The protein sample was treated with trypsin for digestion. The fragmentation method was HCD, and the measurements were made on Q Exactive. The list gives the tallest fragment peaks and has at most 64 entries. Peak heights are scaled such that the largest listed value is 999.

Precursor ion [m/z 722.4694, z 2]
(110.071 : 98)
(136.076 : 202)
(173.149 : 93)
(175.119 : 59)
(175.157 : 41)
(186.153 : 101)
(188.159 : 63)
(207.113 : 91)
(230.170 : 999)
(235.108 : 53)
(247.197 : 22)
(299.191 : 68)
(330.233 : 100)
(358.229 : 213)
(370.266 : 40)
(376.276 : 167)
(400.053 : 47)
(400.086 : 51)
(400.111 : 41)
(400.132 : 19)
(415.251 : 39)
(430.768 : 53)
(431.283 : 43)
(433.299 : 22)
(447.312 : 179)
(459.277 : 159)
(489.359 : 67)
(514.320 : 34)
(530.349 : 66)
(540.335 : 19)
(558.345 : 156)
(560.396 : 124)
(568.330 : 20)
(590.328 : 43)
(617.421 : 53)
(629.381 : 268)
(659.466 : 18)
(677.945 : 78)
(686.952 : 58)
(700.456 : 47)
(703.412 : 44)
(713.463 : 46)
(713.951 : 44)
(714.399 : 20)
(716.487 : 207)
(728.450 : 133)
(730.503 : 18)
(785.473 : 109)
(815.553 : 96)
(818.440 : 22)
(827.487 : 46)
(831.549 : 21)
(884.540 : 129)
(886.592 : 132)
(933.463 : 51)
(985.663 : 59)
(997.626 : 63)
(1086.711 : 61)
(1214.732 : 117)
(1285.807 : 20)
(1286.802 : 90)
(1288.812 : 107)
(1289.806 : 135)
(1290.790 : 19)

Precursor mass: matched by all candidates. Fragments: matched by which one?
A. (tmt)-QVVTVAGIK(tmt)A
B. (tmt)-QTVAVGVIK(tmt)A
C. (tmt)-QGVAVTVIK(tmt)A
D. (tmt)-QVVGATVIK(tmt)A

(tmt)-QTVAVGVIK(tmt)A, listed as B. Ion matches (b and y): 8 for A, 17 for B, 11 for C and 10 for D.

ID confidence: 99%
Marked peaks:
- intact tag, 230.170
- b4+, 629.381
- b1+, 358.229
- y5+, 716.487
- y2+, 447.312
- b2+, 459.277
- b3+, 558.345
- b5+, 728.450
- y7+, 886.592
- b7+, 884.540
- y3+, 560.396
- b6+, 785.473
- a1+, 330.233
- y6+, 815.553
- b9++, 677.945
- a3+, 530.349
- b8+, 997.626
- y9+, 1086.711
- y8+, 985.663
- a5+, 700.456
- precursor-H2O++, 713.463
- precursor-NH3++, 713.951
- a2+, 431.283
- b3-H2O+, 540.335
- y4+, 659.466